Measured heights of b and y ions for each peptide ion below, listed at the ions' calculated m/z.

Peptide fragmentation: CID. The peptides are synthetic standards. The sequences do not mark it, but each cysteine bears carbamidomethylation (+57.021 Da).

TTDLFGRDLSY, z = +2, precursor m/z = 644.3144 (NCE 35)
182.081 3 y(1)
203.103 4 b(2)
269.113 33 y(2)
318.130 15 b(3)
327.166 1 y(5)(2+)
382.197 2 y(3)
396.206 1 b(7)(2+)
429.211 2 y(7)(2+)
431.214 8 b(4)
453.719 2 b(8)(2+)
497.224 16 y(4)
510.261 8 b(9)(2+)
543.267 4 y(9)(2+)
553.777 53 b(10)(2+)
578.282 20 b(5)
593.791 3 y(10)(2+)
635.304 100 b(6)
653.325 4 y(5)
710.347 39 y(6)
791.405 11 b(7)
857.415 37 y(7)
906.432 5 b(8)
970.499 6 y(8)
1019.516 54 b(9)
1085.526 16 y(9)
1106.548 32 b(10)

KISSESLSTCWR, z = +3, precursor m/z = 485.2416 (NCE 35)
175.119 5 y(1)
181.103 1 y(2)(2+)
242.186 9 b(2)
261.118 6 y(3)(2+)
273.150 1 b(5)(2+)
311.642 21 y(4)(2+)
316.666 8 b(6)(2+)
329.218 5 b(3)
355.158 78 y(5)(2+)
361.198 33 y(2)
373.208 49 b(7)(2+)
411.700 15 y(6)(2+)
416.250 3 b(4)
416.724 65 b(8)(2+)
455.216 13 y(7)(2+)
467.248 100 b(9)(2+)
519.737 1 y(8)(2+)
521.229 51 y(3)
545.293 8 b(5)
547.263 32 b(10)(2+)
563.253 4 y(9)(2+)
606.769 9 y(10)(2+)
622.277 45 y(4)
632.325 34 b(6)
640.303 6 b(11)(2+)
663.311 20 y(11)(2+)
709.309 81 y(5)
745.409 41 b(7)
822.393 4 y(6)
832.441 7 b(8)
909.425 1 y(7)
933.489 1 b(9)

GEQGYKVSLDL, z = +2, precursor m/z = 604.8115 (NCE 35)
187.071 5 b(2)
247.129 28 y(2)
315.130 8 b(3)
332.158 1 b(6)(2+)
360.213 7 y(3)
372.151 5 b(4)
425.209 1 b(8)(2+)
447.245 10 y(4)
481.751 4 b(9)(2+)
511.779 57 y(9)(2+)
535.215 20 b(5)
539.264 100 b(10)(2+)
546.313 11 y(5)
576.301 6 y(10)(2+)
663.310 8 b(6)
674.408 21 y(6)
762.378 21 b(7)
837.472 10 y(7)
849.410 16 b(8)
894.493 38 y(8)
962.494 51 b(9)
1022.552 4 y(9)
1077.521 12 b(10)

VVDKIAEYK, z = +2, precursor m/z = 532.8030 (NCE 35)
199.144 11 b(2)
221.637 1 b(4)(2+)
278.179 1 b(5)(2+)
310.176 96 y(2)
312.174 1 y(5)(2+)
314.171 8 b(3)
376.221 6 y(6)(2+)
378.219 1 b(7)(2+)
433.735 41 y(7)(2+)
439.219 6 y(3)
442.266 11 b(4)
459.750 1 b(8)(2+)
483.269 24 y(8)(2+)
510.256 30 y(4)
555.350 15 b(5)
623.340 38 y(5)
626.387 8 b(6)
751.435 21 y(6)
755.430 100 b(7)
866.462 93 y(7)
918.493 12 b(8)
965.530 6 y(8)

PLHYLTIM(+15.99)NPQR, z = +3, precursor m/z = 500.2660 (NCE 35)
175.119 6 y(1)
200.619 11 y(3)(2+)
211.144 3 b(2)
256.137 1 b(4)(2+)
257.640 4 y(4)(2+)
303.178 5 y(2)
312.679 11 b(5)(2+)
331.158 41 y(5)(2+)
348.203 7 b(3)
363.203 16 b(6)(2+)
387.700 30 y(6)(2+)
400.230 83 y(3)
419.745 30 b(7)(2+)
438.224 30 y(7)(2+)
493.262 47 b(8)(2+)
511.266 10 b(4)
514.273 100 y(4)
550.284 34 b(9)(2+)
576.298 4 y(9)(2+)
598.810 3 b(10)(2+)
624.350 22 b(5)
644.827 8 y(10)(2+)
661.309 94 y(5)
662.840 30 b(11)(2+)
701.369 3 y(11)(2+)
725.398 39 b(6)
774.393 19 y(6)
838.482 19 b(7)
875.440 10 y(7)
985.518 8 b(8)
988.524 1 y(8)
1099.560 5 b(9)

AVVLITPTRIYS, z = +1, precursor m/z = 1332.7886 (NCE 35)
383.265 2 b(4)
496.349 5 b(5)
538.298 6 y(4)
597.397 9 b(6)
639.346 1 y(5)
694.450 2 b(7)
736.399 23 y(6)
795.497 2 b(8)
837.446 11 y(7)
950.531 10 y(8)
951.599 53 b(9)
1063.615 18 y(9)
1064.683 19 b(10)
1162.683 6 y(10)
1227.746 100 b(11)
1261.751 2 y(11)